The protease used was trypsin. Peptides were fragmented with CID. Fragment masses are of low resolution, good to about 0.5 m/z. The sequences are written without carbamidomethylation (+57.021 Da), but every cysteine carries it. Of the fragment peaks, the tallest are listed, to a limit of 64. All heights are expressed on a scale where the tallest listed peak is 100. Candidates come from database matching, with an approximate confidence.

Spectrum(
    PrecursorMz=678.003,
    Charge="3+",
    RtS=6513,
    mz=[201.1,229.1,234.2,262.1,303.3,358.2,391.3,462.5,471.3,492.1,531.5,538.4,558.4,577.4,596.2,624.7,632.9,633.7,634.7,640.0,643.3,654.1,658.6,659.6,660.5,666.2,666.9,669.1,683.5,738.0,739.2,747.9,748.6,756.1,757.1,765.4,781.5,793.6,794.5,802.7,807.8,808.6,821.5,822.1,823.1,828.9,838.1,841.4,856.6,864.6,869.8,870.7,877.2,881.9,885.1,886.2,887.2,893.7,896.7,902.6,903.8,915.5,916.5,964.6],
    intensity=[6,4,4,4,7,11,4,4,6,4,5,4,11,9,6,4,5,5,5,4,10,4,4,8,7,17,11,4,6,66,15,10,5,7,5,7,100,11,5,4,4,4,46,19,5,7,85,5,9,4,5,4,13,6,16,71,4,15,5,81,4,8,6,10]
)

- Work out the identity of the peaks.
  781.5 is y13++; 838.1 is y14++; 902.6 is y15++; 738.0 is y12++; 893.7 is y15-H2O++; 793.6 is y6; 358.2 is b3; 558.4 is b5; 856.6 is b15-H2O++; 303.3 is y2; 471.3 is b4; 794.5 is y6 isotope; 632.9 is y10++; 531.5 is y4; 229.1 is b2

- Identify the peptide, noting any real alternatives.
  DLELSPINDKNDFLDQR (0.99)

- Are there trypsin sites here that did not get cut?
  The peptide has 1, after K10.